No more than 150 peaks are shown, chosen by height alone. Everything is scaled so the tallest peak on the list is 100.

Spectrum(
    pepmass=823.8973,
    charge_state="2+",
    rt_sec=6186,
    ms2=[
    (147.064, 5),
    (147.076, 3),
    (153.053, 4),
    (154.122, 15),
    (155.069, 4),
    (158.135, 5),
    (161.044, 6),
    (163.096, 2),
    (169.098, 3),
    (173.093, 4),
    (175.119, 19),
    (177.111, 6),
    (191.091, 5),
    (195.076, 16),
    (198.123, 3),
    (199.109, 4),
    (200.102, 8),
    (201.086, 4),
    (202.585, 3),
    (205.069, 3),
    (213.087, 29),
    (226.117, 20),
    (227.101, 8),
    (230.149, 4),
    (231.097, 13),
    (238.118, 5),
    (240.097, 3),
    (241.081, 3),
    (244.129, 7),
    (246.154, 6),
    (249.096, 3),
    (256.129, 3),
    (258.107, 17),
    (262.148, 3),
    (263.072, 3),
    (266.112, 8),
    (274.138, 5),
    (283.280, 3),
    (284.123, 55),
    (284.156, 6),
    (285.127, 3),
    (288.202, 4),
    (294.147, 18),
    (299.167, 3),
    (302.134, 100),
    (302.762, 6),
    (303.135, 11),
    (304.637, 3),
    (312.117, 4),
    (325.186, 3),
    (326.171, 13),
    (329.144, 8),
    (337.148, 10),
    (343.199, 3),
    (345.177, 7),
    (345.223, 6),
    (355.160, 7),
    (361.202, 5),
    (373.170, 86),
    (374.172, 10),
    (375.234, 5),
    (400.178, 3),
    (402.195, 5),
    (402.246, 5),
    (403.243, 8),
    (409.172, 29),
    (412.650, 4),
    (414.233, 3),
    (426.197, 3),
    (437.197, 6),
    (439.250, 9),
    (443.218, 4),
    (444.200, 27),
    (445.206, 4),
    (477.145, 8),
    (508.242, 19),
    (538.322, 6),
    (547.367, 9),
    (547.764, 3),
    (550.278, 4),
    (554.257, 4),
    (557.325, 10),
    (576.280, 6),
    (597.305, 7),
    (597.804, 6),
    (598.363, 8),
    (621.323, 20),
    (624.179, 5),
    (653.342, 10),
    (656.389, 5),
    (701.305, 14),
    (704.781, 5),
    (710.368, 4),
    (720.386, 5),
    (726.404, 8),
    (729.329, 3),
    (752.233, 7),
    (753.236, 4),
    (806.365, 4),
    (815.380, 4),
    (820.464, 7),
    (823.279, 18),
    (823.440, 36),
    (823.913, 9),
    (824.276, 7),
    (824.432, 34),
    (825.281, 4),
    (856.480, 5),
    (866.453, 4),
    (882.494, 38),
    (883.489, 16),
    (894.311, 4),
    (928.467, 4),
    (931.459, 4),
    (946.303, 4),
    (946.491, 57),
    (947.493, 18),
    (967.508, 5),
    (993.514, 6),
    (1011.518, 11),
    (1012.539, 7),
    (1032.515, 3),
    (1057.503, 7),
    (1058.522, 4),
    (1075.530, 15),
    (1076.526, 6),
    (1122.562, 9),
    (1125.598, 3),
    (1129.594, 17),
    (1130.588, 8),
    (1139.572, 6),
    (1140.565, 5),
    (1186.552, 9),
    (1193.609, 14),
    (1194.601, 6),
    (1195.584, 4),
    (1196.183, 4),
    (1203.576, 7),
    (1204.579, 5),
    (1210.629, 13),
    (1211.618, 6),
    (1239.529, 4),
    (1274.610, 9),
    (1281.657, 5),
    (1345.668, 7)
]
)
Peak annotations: 294.15 y2; 409.17 y3; 508.24 y4; 621.32 y5; 720.39 y6; 946.49 y8; 1075.53 y9; 1203.58 y10; 1274.61 y11; 1345.67 y12; 231.10 b2; 302.13 b3; 373.17 b4; 444.20 b5; 701.31 b7; 1139.57 b11; 230.15 y2-CH4SO; 557.33 y5-CH4SO; 882.49 y8-CH4SO; 928.47 y8-H2O; 1057.50 y9-H2O; 1058.52 y9-NH3; 1186.55 y10-NH3; 1210.63 y11-CH4SO; 1281.66 y12-CH4SO; 213.09 b2-H2O; 284.12 b3-H2O; 355.16 b4-H2O; 426.20 b5-H2O; 554.26 b6-H2O; 274.14 a3; 345.18 a4; 815.38 precursor-NH3(2+); 173.09 TA internal; 199.11 EP-CO internal; 200.10 AQ internal; 226.12 TAA-H2O internal; 227.10 EP internal; 240.10 QE-H2O internal; 244.13 TAA internal; 258.11 QE internal; 326.17 PEV internal; 329.14 AQE internal; 400.18 AAQE internal; 439.25 PEVL internal; 538.32 PEVLV internal; 285.13 b3-H2O M+1; 303.14 b3 M+1; 374.17 b4 M+1; 445.21 b5 M+1; 883.49 y8-CH4SO M+1; 947.49 y8 M+1; 1076.53 y9 M+1; 1204.58 y10 M+1
Possible identities:
1. [Acetyl]-STAAAQEPEVLVDM[Oxidation]K - secure
Modified residues: acetylation on the N-terminus and oxidation on M14 | Elemental formula: C69H115N17O27S | Monoisotopic mass: 1645.7869 Da | Cleavages seen: 11 of 14 | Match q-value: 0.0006 | Species: Chlamydomonas reinhardtii | Observed mass: 1645.780 Da | Stretches of unproven order: S1-T2, P8-E9, M14-K15

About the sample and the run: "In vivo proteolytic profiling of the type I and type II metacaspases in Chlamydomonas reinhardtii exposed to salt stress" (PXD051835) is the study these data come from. Sample source (organism): Chlamydomonas reinhardtii. The study maps in vivo protease substrates of the two metacaspases (type I and type II) of the green alga Chlamydomonas reinhardtii under standard conditions and salt stress. Wild type and each metacaspase mutant were differentially labelled at protein N-termini, mixed 1:1, and N-terminal peptides enriched, giving four mixed samples (two mutants by two conditions). Conditions of this sample: material: cells; extract: N-terminal peptides enriched by strong cation exchange; mix: wild type (light label) and metacaspase mutant (heavy label). Proteolysis: trypsin. Instrument = Q Exactive HF; fragmentation = HCD.